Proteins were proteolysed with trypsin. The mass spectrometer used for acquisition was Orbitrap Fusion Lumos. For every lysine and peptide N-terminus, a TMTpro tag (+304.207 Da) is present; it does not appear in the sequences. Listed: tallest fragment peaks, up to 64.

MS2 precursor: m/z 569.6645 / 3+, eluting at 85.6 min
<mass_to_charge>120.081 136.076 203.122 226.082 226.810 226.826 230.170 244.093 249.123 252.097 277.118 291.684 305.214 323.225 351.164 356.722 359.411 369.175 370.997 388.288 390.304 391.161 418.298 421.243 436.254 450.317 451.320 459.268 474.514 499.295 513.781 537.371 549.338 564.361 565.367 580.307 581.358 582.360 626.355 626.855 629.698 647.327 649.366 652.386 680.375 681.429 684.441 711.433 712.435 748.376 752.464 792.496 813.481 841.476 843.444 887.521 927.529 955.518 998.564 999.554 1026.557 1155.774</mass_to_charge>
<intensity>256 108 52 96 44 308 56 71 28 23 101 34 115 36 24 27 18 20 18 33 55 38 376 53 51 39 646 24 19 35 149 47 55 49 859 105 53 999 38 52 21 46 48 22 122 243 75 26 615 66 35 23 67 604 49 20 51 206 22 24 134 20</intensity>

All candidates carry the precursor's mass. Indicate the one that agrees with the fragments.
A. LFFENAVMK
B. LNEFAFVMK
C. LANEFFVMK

Answer A: LFFENAVMK.

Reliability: firm, 99%
Fragment ions: 582.360 y2 | 565.367 b2 | 451.320 y1 | 712.435 b3 | 841.476 b4 | 418.298 b1 | 120.081 immonium F | 681.429 y3 | 955.518 b5 | 1026.557 b6 | 305.214 cleaved tag | 277.118 int FE | 226.082 int EN-H2O | 684.441 a3 | 244.093 int EN | 813.481 a4 | 390.304 a1 | 927.529 a5 | 537.371 a2 | 391.161 int FEN | 752.464 y4 | 291.684 y2 2+ | 249.123 int FE-CO | 998.564 a6